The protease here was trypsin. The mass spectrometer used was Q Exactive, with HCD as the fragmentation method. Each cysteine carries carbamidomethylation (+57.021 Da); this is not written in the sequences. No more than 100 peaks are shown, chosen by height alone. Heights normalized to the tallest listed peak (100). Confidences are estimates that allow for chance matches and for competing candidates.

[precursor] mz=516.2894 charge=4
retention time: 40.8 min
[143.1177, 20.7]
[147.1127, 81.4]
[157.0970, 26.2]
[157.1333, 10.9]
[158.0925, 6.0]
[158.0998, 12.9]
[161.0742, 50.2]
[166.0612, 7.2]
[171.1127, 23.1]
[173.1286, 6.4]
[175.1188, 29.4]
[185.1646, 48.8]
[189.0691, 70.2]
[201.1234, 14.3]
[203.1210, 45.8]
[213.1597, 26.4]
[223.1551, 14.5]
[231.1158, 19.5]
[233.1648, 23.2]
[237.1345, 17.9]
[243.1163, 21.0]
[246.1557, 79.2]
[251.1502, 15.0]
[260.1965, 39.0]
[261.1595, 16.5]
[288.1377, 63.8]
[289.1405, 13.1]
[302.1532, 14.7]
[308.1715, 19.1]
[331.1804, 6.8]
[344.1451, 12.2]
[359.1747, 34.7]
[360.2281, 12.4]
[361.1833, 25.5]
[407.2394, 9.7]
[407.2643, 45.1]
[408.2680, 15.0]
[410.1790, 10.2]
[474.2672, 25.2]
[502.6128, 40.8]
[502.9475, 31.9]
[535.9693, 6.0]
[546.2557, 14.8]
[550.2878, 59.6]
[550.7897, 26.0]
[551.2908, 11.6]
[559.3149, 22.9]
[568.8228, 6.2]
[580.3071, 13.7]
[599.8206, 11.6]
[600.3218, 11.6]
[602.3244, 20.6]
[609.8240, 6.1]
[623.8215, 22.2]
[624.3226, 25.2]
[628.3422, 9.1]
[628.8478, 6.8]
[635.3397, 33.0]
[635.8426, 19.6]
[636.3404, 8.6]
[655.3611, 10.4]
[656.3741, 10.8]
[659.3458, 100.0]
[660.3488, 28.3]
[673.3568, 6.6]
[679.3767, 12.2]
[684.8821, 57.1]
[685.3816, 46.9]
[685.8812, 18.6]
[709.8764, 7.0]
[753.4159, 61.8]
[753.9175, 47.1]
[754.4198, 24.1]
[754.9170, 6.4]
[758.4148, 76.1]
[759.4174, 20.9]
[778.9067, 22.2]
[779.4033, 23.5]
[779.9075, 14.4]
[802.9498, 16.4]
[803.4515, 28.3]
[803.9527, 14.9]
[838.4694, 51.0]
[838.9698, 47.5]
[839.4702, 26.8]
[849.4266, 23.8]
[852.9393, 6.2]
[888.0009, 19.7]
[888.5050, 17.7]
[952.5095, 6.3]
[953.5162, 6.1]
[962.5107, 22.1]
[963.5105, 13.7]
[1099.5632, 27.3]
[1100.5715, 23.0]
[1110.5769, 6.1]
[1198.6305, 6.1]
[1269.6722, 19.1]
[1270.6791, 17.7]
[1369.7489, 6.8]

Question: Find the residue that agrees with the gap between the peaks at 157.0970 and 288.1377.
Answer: With a residue mass of 131.0405, methionine (M) matches the gap of 131.0407.

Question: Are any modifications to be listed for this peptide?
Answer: No reportable modification.

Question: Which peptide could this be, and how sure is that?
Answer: {"VGMVAVHLFRPFSVDFLK": "secure"}

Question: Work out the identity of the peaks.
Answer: 147.1127 -> y1, 157.0970 -> b2, 260.1965 -> y2, 288.1377 -> b3, 289.1405 -> b3+i, 302.1532 -> int. MVA, 308.1715 -> int. AVH, 359.1747 -> int. GMVA, 407.2394 -> int. VAVH, 407.2643 -> y3, 408.2680 -> y3+i, 502.6128 -> y12^3, 502.9475 -> y12^3+i, 546.2557 -> int. PFSVD, 559.3149 -> y14^3, 628.3422 -> y10^2, 628.8478 -> y10^2+i, 684.8821 -> y11^2, 685.3816 -> y11^2+i, 685.8812 -> y11^2+2i, 753.4159 -> y12^2, 753.9175 -> y12^2+i, 754.4198 -> y12^2+2i, 754.9170 -> y12^2+3i, 802.9498 -> y13^2, 803.4515 -> y13^2+i, 803.9527 -> y13^2+2i, 838.4694 -> y14^2, 838.9698 -> y14^2+i, 839.4702 -> y14^2+2i, 888.0009 -> y15^2, 888.5050 -> y15^2+i, 952.5095 -> y8, 953.5162 -> y8+i

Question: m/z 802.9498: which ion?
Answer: The ion at m/z 802.9498 is y13^2, corresponding to the last 13 residues (VHLFRPFSVDFLK), charge 2+.

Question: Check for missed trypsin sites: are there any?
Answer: None were missed.

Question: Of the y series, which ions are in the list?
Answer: y1, y2, y3, y8, y10, y11, y12, y13, y14 and y15.

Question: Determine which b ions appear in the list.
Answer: b2 and b3.